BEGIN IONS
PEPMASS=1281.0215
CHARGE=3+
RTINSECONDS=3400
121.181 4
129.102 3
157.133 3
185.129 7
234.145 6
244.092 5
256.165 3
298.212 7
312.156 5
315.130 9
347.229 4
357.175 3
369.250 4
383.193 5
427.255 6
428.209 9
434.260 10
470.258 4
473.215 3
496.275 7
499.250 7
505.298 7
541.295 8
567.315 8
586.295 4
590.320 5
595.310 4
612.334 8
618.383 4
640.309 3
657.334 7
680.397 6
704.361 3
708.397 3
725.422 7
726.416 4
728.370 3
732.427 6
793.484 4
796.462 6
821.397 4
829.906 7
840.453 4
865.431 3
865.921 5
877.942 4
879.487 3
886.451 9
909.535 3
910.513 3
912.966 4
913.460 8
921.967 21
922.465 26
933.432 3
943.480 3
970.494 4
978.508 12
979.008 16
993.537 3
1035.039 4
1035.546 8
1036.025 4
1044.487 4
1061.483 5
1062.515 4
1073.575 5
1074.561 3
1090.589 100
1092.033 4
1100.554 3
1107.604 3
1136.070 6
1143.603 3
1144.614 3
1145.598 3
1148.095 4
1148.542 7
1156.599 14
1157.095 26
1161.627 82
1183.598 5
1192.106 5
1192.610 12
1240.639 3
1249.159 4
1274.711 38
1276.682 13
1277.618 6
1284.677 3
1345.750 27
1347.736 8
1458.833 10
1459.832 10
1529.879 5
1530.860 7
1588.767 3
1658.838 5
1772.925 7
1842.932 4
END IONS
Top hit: ALIEYNNDQSKPDVALALINEALAIAPNFNLASLSK (confidence 99%)
Calculated monoisotopic mass: 3840.0309 Da
Share of listed intensity explained: 73%
Bond coverage: 25 of 35
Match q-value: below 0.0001
Source protein: Tetratricopeptide repeat protein (Celly_1571, F0R9R3)
Protein positions: 182-217
Species: Cellulophaga lytica
Order not fixed by the main ion series: A1-L2, N7-D8, S10-A15, I19-E21, S35-K36
What each peak is: 129.102 [y1-H2O], 157.133 [a2], 185.129 [b2], 234.145 [y2], 244.092 [int DQ], 256.165 [int ALA], 298.212 [b3], 312.156 [int PDV], 315.130 [int NEA], 347.229 [y3], 357.175 [int INE], 369.250 [int ALAL], 383.193 [int PDVA], 427.255 [b4], 434.260 [y4], 470.258 [int LINE], 473.215 [int PNFN], 496.275 [int PDVAL], 505.298 [y5], 567.315 [int PDVALA], 586.295 [int PNFNL], 590.320 [b5], 618.383 [y6], 657.334 [int PNFNLA], 704.361 [b6], 732.427 [y7], 821.397 [b15-NH3²⁺], 829.906 [b15²⁺], 877.942 [b16-NH3²⁺], 879.487 [y8], 886.451 [b16²⁺], 912.966 [b17-H2O²⁺], 913.460 [b17-NH3²⁺], 921.967 [b17²⁺], 922.465 [b17²⁺ iso1], 933.432 [b8], 978.508 [b18²⁺], 979.008 [b18²⁺ iso1], 993.537 [y9], 1061.483 [b9], 1090.589 [y10], 1156.599 [b21²⁺], 1157.095 [b21²⁺ iso1], 1161.627 [y11], 1183.598 [b22-NH3²⁺], 1192.106 [b22²⁺], 1192.610 [b22²⁺ iso1], 1274.711 [y12], 1345.750 [y13], 1458.833 [y14], 1459.832 [y14 iso1], 1529.879 [y15], 1842.932 [b17]

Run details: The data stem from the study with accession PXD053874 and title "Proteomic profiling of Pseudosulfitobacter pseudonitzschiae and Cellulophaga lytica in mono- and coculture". The study's record names Cellulophaga lytica and Pseudosulfitobacter pseudonitzschiae. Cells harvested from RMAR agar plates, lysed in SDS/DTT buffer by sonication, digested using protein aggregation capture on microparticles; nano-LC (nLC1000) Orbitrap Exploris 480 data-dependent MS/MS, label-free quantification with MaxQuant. The sample: material: cells from agar colonies; medium: RMAR agar (1.2% agar). Protease for the digest: trypsin. Which instrument and fragmentation? Orbitrap Exploris 480 and HCD.